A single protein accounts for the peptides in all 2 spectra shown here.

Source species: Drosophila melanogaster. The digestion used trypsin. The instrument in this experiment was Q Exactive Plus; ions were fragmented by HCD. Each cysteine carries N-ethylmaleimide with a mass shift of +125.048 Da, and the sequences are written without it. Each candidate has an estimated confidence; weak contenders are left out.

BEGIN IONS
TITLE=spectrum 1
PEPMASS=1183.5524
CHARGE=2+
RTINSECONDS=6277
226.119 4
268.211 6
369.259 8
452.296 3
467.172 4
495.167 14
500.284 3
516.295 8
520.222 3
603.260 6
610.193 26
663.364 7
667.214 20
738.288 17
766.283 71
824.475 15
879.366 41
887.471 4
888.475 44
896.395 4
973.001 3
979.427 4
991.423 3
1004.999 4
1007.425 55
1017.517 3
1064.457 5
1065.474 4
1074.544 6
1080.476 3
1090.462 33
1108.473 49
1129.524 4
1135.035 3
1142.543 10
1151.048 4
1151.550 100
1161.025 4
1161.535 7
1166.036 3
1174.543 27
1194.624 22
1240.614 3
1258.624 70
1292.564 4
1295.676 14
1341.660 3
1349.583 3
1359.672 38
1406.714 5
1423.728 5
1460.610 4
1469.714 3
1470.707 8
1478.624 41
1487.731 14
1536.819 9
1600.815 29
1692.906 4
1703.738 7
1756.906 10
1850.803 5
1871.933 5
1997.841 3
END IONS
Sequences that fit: {"CEHDGVLQTPSGEPQFM(ox)TIK(+8)": 0.99}
Peaks accounted for:
m/z 226.119: PQ internal
m/z 268.211: y2
m/z 369.259: y3
m/z 452.296: y4-CH4SO
m/z 467.172: a3
m/z 495.167: b3
m/z 516.295: y4
m/z 520.222: PQFM(ox) internal
m/z 610.193: b4
m/z 663.364: y5
m/z 667.214: b5
m/z 738.288: a6
m/z 766.283: b6
m/z 824.475: y7-CH4SO
m/z 879.366: b7
m/z 888.475: y7
m/z 973.001: y18-CH4SO²⁺
m/z 979.427: a8
m/z 1004.999: y18²⁺
m/z 1007.425: b8
m/z 1017.517: y8
m/z 1074.544: y9
m/z 1080.476: a9
m/z 1090.462: b9-H2O
m/z 1108.473: b9
m/z 1151.550: precursor-CH4SO²⁺
m/z 1174.543: precursor-H2O²⁺
m/z 1194.624: y11-CH4SO
m/z 1240.614: y11-H2O
m/z 1258.624: y11
m/z 1292.564: b11
m/z 1295.676: y12-CH4SO
m/z 1341.660: y12-H2O
m/z 1349.583: b12
m/z 1359.672: y12
m/z 1423.728: y13-CH4SO
m/z 1460.610: b13-H2O
m/z 1469.714: y13-H2O
m/z 1470.707: y13-NH3
m/z 1478.624: b13
m/z 1487.731: y13
m/z 1536.819: y14-CH4SO
m/z 1600.815: y14
m/z 1692.906: y16-CH4SO
m/z 1703.738: b15
m/z 1756.906: y16
m/z 1850.803: b16
m/z 1871.933: y17
m/z 1997.841: b17

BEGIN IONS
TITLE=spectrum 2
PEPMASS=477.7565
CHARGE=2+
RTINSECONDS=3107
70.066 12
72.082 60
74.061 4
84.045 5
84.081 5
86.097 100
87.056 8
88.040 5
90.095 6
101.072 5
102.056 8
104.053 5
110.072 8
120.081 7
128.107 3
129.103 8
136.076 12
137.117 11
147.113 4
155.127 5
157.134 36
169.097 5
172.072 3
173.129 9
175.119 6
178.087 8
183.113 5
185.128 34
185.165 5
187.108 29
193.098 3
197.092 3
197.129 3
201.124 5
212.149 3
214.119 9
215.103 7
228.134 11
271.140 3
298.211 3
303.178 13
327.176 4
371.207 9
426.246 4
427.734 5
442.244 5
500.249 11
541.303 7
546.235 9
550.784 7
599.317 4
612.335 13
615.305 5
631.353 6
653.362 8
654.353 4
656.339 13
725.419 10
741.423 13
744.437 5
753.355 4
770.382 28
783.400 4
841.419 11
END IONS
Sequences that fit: {"LANGVEWR(+10)": 0.99}
Peaks accounted for:
m/z 72.082: Imm-V
m/z 84.045: Imm-E-H2O
m/z 86.097: Imm-L/I
m/z 87.056: Imm-N
m/z 102.056: Imm-E
m/z 157.134: a2
m/z 172.072: NG internal
m/z 185.128: b2
m/z 271.140: NGV internal
m/z 371.207: y2
m/z 500.249: y3
m/z 599.317: y4
m/z 656.339: y5
m/z 753.355: b7-NH3
m/z 770.382: b7
m/z 841.419: y7

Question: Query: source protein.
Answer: Eukaryotic translation initiation factor 3 subunit D-1 (eIF3d1, Q9VCK0).

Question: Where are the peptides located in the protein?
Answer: CEHDGVLQTPSGEPQFMTIK (382-401), LANGVEWR (410-417).

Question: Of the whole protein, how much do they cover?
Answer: 5% coverage, from 28 of 560 residues.